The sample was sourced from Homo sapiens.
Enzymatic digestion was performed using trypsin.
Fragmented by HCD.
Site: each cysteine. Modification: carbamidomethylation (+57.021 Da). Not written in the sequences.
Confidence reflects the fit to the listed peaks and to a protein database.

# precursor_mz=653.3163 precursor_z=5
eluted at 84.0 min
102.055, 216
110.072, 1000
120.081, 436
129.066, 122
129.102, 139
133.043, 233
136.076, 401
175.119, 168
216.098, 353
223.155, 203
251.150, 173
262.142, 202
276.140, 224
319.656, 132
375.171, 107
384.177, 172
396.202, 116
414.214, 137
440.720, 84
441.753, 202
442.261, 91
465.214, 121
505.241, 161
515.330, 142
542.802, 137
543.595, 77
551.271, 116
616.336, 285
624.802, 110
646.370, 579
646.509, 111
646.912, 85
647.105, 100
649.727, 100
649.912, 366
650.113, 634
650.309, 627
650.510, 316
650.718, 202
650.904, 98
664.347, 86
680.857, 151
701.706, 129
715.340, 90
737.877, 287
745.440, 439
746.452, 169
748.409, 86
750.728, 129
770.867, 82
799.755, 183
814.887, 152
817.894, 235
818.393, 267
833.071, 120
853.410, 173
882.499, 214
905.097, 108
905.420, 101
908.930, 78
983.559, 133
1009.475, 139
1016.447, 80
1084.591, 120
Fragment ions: {"H immonium": 110.072, "precursor-NH3^5 M+1": 650.113, "precursor-NH3^5 M+2": 650.309, "y5": 646.370, "y6": 745.440, "F immonium": 120.081, "Y immonium": 136.076, "precursor-NH3^5": 649.912, "precursor-NH3^5 M+3": 650.510, "y12++": 737.877, "y10++": 616.336, "y13++ M+1": 818.393, "y13++": 817.894, "C(cam) immonium": 133.043, "b4++": 276.140, "E immonium": 102.055, "y7": 882.499, "a2": 223.155, "y7++": 441.753, "b2": 251.150, "y14++": 853.410, "b6++": 384.177, "y1": 175.119, "b8++": 505.241, "b13++": 814.887, "y11++": 680.857, "y4": 515.330, "b8": 1009.475, "y9++": 542.802, "b3": 414.214, "b5++": 319.656, "y9": 1084.591, "b4": 551.271, "b3-H2O": 396.202, "b6-H2O++": 375.171, "b11++": 715.340, "b7++": 440.720, "b16++": 1016.447, "y15-NH3++": 908.930, "b13+++": 543.595}
Rank 1: HIYHSELEKYEQACNEFTTHVMNLLR (0.99)
Backbone bonds with an ion: 19 of 25
Protein match: Pre-B-cell leukemia transcription factor 2 (PBX2, P40425)
Location: 170-195
Taxon: Homo sapiens
Order taken from the database: H1-I2, K9-E11, N23-L25